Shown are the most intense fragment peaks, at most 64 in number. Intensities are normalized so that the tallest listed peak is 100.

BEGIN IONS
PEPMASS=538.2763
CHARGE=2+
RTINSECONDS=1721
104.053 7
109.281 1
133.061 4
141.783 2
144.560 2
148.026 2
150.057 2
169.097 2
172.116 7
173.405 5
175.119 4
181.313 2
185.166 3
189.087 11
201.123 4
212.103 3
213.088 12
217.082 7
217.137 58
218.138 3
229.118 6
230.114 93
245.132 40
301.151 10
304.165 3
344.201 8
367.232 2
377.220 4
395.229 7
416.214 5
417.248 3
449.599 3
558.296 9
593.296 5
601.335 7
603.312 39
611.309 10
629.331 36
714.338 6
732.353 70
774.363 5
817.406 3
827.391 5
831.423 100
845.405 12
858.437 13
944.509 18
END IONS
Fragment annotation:
104.053	M immonium
175.119	y1
201.123	VE-CO internal
217.137	a2
229.118	VE internal
245.132	b2
304.165	y2
344.201	b3
416.214	y7++
417.248	y3
603.312	y5
714.338	y6-H2O
732.353	y6
831.423	y7
944.509	y8
Sequences that fit:
1. MLVEGELER - 99%
PTMs: none | From protein: Putative transcriptional regulatory protein pdtaR (pdtaR, A0A0D8FS13) | Organism: Ferrimicrobium acidiphilum

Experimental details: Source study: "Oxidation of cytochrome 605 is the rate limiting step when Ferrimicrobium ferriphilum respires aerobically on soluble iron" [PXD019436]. Organism of origin: Ferrimicrobium acidiphilum DSM 19497. Sample details: strain: DSM 19497; material: cells. Proteins were digested with trypsin. Fragmentation: HCD; instrument: Orbitrap Fusion.